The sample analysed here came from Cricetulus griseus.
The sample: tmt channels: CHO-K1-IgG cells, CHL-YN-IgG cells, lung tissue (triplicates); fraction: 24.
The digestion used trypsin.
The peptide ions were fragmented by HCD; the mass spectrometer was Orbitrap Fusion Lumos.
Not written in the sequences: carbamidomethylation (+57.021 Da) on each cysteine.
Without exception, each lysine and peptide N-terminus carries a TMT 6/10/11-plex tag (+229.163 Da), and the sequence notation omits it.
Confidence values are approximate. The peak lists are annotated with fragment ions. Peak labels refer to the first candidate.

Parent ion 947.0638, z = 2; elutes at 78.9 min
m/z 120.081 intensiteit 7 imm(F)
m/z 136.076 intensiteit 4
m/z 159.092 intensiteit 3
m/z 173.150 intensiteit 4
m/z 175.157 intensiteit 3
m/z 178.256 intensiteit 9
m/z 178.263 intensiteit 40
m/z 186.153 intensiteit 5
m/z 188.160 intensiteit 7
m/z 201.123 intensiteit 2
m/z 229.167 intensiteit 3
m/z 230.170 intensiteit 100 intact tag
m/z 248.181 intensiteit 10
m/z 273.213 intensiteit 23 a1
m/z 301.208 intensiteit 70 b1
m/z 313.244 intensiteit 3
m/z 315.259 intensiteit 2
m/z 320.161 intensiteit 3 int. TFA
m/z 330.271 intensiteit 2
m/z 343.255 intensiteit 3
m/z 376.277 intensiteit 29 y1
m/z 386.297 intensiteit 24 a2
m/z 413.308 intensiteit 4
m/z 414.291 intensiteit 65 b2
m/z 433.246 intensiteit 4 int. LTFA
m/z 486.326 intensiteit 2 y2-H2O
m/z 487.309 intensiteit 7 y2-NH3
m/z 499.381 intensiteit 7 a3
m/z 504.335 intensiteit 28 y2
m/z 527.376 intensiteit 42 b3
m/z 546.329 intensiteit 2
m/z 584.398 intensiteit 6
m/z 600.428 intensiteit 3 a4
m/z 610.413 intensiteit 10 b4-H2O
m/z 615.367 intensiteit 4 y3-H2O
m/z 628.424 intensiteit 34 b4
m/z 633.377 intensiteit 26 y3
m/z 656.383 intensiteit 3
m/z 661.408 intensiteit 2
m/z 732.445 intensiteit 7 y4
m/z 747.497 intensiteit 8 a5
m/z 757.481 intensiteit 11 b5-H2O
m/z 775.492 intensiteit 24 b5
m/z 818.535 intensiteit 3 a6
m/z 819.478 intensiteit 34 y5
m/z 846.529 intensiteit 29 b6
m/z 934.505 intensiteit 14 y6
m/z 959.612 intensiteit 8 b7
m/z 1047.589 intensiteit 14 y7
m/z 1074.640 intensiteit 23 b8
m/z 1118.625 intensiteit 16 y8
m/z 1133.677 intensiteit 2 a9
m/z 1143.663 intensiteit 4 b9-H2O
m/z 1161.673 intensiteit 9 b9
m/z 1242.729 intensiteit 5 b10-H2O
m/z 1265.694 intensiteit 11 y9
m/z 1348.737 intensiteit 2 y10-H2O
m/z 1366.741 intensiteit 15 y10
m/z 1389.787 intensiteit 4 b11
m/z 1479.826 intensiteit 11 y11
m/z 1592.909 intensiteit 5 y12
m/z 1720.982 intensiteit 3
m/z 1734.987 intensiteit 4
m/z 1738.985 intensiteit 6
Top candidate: AILTFALDSVEQK - 0.99
Precursor mass error: +5.6 ppm
Backbone bonds with an ion: 12 of 12
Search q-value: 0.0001
Precursor neutral mass: 1892.113 Da
Order taken from the database: none